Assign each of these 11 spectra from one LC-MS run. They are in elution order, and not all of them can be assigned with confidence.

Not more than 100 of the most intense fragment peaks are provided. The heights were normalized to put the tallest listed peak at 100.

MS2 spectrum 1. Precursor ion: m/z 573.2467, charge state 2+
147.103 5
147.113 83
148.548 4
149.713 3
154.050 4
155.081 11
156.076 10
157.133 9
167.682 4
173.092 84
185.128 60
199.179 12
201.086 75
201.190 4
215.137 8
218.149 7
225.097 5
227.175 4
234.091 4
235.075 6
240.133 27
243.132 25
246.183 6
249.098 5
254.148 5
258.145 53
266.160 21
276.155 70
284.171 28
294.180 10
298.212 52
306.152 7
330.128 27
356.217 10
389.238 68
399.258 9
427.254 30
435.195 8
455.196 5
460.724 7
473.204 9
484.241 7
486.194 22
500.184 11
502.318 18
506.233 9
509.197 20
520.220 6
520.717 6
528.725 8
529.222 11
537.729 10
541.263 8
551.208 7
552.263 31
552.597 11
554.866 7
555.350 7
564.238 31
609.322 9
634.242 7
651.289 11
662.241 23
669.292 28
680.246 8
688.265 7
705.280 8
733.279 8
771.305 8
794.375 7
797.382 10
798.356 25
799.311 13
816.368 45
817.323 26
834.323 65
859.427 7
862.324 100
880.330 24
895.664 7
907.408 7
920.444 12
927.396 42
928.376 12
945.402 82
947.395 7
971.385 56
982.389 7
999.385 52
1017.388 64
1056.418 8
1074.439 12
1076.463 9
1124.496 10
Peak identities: y1 147.113 | a2 173.092 | b2 201.086 | y2-H2O 266.160 | y2 284.171 | b3 330.128 | y3 435.195 | y7 2+ 473.204 | y4 506.233 | y8-H2O 2+ 528.725 | y8-NH3 2+ 529.222 | y8 2+ 537.729 | prec-H2O 2+ 564.238 | y5-H2O 651.289 | y5 669.292 | y6-H2O 798.356 | y6 816.368 | a7 834.323 | b7 862.324 | y7-H2O 927.396 | y7-NH3 928.376 | y7 945.402 | a8 971.385 | b8 999.385 | y8 1074.439
Top candidate: AEEFYAEHK and a sodium ion in place of a proton (+21.982 Da), position not fixed by the fragments [90%]

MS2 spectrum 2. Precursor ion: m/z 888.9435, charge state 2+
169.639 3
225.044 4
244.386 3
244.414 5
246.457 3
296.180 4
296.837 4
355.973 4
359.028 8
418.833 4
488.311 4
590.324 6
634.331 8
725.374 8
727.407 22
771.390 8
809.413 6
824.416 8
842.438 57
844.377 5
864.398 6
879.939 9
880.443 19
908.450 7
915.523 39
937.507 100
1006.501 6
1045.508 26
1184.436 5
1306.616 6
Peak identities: y5 634.331 | y6 771.390 | y14 2+ 824.416 | prec-H2O 2+ 879.939 | y7 908.450 | b9 1006.501 | y8 1045.508 | b11 1306.616
Top candidate: ESISTTIHHHYQAPR [90%]
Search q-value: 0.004
Order not shown by the fragments: S2-I7, Q12-R15

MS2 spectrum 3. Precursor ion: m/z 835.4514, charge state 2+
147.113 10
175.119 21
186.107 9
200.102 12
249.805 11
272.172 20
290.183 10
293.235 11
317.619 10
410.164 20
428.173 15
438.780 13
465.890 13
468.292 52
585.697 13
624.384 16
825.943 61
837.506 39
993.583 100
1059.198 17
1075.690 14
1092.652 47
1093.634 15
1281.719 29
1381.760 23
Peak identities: y1 175.119 | b2 200.102 | y2 272.172 | b5-NH3 428.173 | y4 468.292 | y6 624.384 | y10 993.583 | y11 1092.652 | y14 1381.760
Top candidate: QASTGMVGVNVGVPVPR isolated at M+2 [99%]
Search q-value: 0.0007
Order not shown by the fragments: Q1-A2, T4-M6, G8-V11, G12-V13, P14-V15

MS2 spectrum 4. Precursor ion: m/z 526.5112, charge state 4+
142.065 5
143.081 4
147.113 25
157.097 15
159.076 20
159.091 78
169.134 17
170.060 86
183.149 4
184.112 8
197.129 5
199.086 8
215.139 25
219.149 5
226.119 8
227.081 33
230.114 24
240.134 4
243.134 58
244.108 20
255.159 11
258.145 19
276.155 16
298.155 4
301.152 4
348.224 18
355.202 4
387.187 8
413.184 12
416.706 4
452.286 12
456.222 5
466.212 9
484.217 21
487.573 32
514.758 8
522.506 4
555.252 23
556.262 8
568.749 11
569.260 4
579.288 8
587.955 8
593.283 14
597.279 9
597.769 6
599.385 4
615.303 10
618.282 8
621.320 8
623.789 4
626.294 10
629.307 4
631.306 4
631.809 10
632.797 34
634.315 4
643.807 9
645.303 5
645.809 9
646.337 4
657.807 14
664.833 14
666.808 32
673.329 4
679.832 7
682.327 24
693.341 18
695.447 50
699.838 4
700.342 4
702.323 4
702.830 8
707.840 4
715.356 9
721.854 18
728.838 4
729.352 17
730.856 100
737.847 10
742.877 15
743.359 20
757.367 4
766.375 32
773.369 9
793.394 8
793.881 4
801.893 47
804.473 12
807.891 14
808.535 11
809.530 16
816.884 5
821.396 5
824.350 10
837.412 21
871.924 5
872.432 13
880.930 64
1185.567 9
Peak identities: y1 147.113 | imm. W 159.091 | AGP internal 226.119 | SAA internal 230.114 | AAP internal 240.134 | b2 244.108 | y2-H2O 258.145 | y2 276.155 | SAAA internal 301.152 | y13 2+ 597.279 | y14-H2O 2+ 623.789 | y14 2+ 632.797 | y15-H2O 2+ 673.329 | y15 2+ 682.327 | y16-H2O 2+ 721.854 | y16 2+ 730.856 | y17-H2O 2+ 757.367 | y17 2+ 766.375 | y18 2+ 801.893 | y19 2+ 837.412 | y20-H2O 2+ 871.924 | y20 2+ 880.930
Top candidate: WGVSAAAPVAAAAAGPAAAVEEK, carrying a calcium ion in place of two protons (+37.947 Da) at an undetermined site [90%]

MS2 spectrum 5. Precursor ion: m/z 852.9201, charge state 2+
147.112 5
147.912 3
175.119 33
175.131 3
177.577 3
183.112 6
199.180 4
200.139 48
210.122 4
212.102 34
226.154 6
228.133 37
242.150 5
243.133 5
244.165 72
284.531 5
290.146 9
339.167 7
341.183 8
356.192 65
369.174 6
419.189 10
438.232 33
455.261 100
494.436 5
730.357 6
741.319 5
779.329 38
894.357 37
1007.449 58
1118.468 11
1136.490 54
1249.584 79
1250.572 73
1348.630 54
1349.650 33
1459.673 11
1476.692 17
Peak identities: y1 175.119 | a2 200.139 | b2-H2O 210.122 | b2 228.133 | LQ internal 242.150 | LE internal 243.133 | y2 290.146 | b3-NH3 339.167 | b3 356.192 | y3 419.189 | b4-NH3 438.232 | b4 455.261 | y6 779.329 | y7 894.357 | y8 1007.449 | y9-H2O 1118.468 | y9 1136.490 | y10 1249.584 | y11 1348.630 | y12-NH3 1459.673 | y12 1476.692
Top candidate: NLQVLELDC(cam)TVEDR isolated at M+1 [50%] or NIQVLELDC(cam)TVEDR isolated at M+1 [50%]
Leucine and isoleucine cannot be told apart here.

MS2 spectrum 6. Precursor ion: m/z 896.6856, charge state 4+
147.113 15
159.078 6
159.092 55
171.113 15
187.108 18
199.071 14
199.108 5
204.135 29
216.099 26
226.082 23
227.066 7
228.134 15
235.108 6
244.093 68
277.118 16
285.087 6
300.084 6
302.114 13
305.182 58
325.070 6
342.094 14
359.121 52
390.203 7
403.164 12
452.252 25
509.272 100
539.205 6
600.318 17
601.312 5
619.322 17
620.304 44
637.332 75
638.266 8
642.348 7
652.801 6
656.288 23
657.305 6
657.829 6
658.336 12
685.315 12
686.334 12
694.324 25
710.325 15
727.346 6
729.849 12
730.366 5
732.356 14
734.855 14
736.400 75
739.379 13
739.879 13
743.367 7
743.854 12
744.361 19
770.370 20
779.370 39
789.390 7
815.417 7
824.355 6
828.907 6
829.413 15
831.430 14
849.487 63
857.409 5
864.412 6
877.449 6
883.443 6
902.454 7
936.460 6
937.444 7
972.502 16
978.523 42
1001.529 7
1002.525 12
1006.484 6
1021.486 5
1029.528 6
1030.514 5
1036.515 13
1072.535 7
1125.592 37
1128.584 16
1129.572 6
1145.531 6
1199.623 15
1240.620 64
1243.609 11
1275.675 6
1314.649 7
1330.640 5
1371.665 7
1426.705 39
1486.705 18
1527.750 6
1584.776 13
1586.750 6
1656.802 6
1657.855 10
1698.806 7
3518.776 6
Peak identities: y1 147.113 | GT internal 159.078 | imm. W 159.092 | VA internal 171.113 | y2-NH3 187.108 | PT internal 199.108 | y2 204.135 | a2 216.099 | b2-H2O 226.082 | b2-NH3 227.066 | VQ internal 228.134 | b2 244.093 | FE internal 277.118 | WD internal 302.114 | y3 305.182 | b3-NH3 342.094 | b3 359.121 | FEL internal 390.203 | TWD internal 403.164 | y4 452.252 | y5 509.272 | b5-H2O 539.205 | y6-H2O 619.322 | y6-NH3 620.304 | y6 637.332 | PTVGTK(cm) internal 642.348 | b6 656.288 | b13-NH3 2+ 657.305 | b14-H2O 2+ 685.315 | b14 2+ 694.324 | b15-H2O 2+ 734.855 | y7 736.400 | b15 2+ 743.854 | b15 2+ 13C 744.361 | b16-H2O 2+ 770.370 | b16 2+ 779.370 | b17 2+ 828.907 | y8 849.487 | y9 978.523 | y10 1125.592 | y11 1240.620 | y12 1426.705 | b15 1486.705 | y13 1527.750 | y14 1584.776 | b17 1656.802 | y15 1698.806
Top candidate: NEDPTVGTK(cm)ATSAGVAVAASNGTWDFELVQGFTGK [65%]

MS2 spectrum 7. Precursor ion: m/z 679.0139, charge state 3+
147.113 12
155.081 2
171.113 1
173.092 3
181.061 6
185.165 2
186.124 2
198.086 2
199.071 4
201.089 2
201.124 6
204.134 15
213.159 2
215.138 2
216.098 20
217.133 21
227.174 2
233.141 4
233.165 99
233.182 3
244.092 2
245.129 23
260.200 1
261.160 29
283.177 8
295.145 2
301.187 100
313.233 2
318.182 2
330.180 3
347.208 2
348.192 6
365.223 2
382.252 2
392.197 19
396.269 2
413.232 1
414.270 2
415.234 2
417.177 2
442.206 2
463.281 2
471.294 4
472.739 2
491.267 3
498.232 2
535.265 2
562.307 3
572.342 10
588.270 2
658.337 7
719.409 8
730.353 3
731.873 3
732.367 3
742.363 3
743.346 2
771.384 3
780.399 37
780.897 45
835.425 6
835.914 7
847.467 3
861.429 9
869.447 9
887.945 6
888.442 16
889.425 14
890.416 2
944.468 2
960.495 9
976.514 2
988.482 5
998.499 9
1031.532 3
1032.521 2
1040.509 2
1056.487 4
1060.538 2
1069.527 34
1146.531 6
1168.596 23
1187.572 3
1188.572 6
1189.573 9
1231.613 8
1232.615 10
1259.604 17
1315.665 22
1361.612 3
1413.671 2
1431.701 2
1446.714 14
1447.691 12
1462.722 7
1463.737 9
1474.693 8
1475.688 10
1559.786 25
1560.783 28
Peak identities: y1 147.113 | PG internal 155.081 | VA internal 171.113 | y2-H2O 186.124 | SQ-H2O internal 198.086 | LS internal 201.124 | y2 204.134 | SQ internal 216.098 | PF-CO internal 217.133 | a2 233.165 | PF internal 245.129 | b2 261.160 | y3-H2O 283.177 | FF internal 295.145 | y3 301.187 | FVA internal 318.182 | b3-H2O 330.180 | b3 348.192 | PFF internal 392.197 | y4 414.270 | y8-H2O 2+ 415.234 | y5 471.294 | PFFV internal 491.267 | y10 2+ 535.265 | y6 572.342 | y12 2+ 658.337 | y7 719.409 | y13 2+ 731.873 | y14-H2O 2+ 771.384 | y14 2+ 780.399 | y14 2+ 13C 780.897 | y15-H2O 2+ 835.425 | y15-NH3 2+ 835.914 | y8 847.467 | y16 2+ 887.945 | y9 998.499 | y10 1069.527 | y11 1168.596 | b10 1188.572 | y12 1315.665 | y13 1462.722 | y13 13C 1463.737 | y14 1559.786 | y14 13C 1560.783
Top candidate: FLSQPFFVAEQFTGLPGK and a sodium ion in place of a proton (+21.982 Da), position not fixed by the fragments [90%]

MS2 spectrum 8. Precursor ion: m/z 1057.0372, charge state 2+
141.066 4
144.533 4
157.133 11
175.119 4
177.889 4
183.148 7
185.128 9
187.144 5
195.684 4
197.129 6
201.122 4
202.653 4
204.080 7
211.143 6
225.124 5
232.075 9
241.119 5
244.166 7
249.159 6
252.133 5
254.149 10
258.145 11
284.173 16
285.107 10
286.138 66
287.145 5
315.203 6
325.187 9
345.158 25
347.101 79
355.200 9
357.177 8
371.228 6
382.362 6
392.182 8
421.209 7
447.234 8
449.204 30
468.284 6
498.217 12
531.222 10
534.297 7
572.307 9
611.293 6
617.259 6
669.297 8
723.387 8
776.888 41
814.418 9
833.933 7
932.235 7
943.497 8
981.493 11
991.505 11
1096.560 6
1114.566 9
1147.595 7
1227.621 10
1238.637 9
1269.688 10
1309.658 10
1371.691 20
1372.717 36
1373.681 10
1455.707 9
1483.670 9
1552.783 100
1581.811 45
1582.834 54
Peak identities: a2 157.133 | b2 185.128 | y2 284.173 | b3 345.158 | y3 447.234 | b5 531.222 | y5 723.387 | y8-H2O 1096.560 | y8 1114.566 | y9 1227.621 | y11 1371.691 | y13 1581.811
Top candidate: AIC(cam)ADPIGSILYDLYYHK isolated at M+1 [90%]
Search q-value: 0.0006
Order not shown by the fragments: A1-I2, A4-D5, P6-I7, G8-S9, L11-D13, L14-Y15, H17-K18

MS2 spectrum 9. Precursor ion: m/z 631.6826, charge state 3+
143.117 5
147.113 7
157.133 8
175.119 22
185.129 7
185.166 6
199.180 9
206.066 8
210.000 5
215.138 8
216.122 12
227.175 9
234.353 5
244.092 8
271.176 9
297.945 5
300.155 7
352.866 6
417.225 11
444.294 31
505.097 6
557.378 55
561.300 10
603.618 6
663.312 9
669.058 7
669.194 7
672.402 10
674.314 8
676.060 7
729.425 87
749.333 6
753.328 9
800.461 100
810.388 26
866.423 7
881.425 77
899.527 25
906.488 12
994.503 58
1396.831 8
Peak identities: AL-CO internal 157.133 | y1 175.119 | AL internal 185.129 | AGD internal 244.092 | y2-NH3 271.176 | y4 444.294 | y5 557.378 | y6 672.402 | y7 729.425 | y8 800.461 | y9 899.527
Top candidate: KPC(cam)YLFALVAGDLGVIR isolated at M+1 [90%]
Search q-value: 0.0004
Order not shown by the fragments: K1-L8, G14-I16

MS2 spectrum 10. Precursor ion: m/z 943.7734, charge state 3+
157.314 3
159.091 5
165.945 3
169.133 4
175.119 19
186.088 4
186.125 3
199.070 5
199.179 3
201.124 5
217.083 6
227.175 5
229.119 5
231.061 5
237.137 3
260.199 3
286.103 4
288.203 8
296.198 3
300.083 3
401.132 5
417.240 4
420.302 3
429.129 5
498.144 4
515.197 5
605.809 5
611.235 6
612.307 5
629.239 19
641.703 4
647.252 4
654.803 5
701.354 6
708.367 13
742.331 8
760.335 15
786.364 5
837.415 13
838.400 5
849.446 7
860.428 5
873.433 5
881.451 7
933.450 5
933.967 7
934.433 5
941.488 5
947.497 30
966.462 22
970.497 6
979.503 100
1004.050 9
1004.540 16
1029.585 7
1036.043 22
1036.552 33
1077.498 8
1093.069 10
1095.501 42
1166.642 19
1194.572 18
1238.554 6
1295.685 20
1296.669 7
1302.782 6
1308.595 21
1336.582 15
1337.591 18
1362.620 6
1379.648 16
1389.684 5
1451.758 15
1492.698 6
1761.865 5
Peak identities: imm. W 159.091 | y1 175.119 | b3-H2O 2+ 186.125 | y2 288.203 | y3 417.240 | y10 2+ 654.803 | y5 708.367 | y6 837.415 | y15-H2O 2+ 873.433 | b7 934.433 | y7 966.462 | y8-H2O 1077.498 | y8 1095.501 | y9 1194.572 | y10 1308.595 | b11 1336.582 | b11 13C 1337.591 | y11-NH3 1362.620 | y11 1379.648 | y12 1492.698
Top candidate: LKFDWEDMDGVLANVEEEYQELR isolated at M+1 [99%]
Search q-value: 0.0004
Order not shown by the fragments: L1-D7, M8-V11, Y19-Q20

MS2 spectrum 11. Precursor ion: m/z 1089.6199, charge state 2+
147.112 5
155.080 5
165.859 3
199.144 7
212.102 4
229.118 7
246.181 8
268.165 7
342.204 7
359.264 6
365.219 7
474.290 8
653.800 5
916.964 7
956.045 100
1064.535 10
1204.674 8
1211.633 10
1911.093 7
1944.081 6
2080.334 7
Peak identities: y1 147.112 | b2 155.080 | PN internal 212.102 | EV internal 229.118 | y2 246.181 | b3 268.165 | VEL internal 342.204 | y3 359.264 | b4 365.219 | y4 474.290 | y17 2+ 956.045 | y10 1204.674 | y17 1911.093
Top candidate: PGIPPNSVLVFEVELIDIVK [45%] or PGIPPNSVLVFDVELIEIVK [40%]
More than one sequence is compatible with the scan.

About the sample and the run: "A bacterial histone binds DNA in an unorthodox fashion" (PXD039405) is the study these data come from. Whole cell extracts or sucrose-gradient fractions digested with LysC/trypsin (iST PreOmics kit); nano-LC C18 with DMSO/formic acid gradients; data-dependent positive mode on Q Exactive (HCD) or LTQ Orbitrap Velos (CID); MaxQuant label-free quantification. Recorded for this sample: organism: Bdellovibrio bacteriovorus; material: cells; extract: whole cell extract; method: Q Exactive, HCD, 120 min gradient. Protein digestion was performed with trypsin. Peptides were fragmented with HCD.